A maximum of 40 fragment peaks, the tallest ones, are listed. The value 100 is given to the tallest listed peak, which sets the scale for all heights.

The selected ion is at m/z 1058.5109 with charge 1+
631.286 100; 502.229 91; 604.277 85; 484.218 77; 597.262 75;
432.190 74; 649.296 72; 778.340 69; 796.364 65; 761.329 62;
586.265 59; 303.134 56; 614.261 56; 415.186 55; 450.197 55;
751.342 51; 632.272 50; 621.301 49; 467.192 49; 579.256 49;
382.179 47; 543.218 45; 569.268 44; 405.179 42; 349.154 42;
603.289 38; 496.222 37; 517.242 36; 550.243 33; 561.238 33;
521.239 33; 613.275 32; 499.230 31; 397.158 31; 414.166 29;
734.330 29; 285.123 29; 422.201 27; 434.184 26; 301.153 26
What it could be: {"AQTNSFFML": "99%"}
Mods: none; Monoisotopic mass: 1057.4903 Da; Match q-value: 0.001; Observed mass: 1057.504 Da; Order taken from the database: A1-T3, M8-L9
Peak labels:
| m/z | ion |
|---|---|
| 285.123 | internal-TNS-H2O |
| 301.153 | b3 |
| 303.134 | internal-TNS |
| 349.154 | internal-NSF |
| 382.179 | internal-SFF |
| 415.186 | b4 |
| 450.197 | internal-TNSF |
| 484.218 | b5-H2O |
| 496.222 | internal-NSFF |
| 502.229 | b5 |
| 621.301 | a6 |
| 631.286 | b6-H2O |
| 632.272 | b6-NH3 |
| 649.296 | b6 |
| 778.340 | b7-H2O |
| 796.364 | b7 |

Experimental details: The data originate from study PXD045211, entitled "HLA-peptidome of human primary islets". The sample analysed here came from Homo sapiens. Experimental condition: material: pancreatic islets; clinical group: non-diabetic donor; treatment: none (untreated); extract: HLA class I-bound peptides (W6/32 immunoprecipitation). The peptides were not produced by a protease digestion step. The mass spectrometer was timsTOF SCP.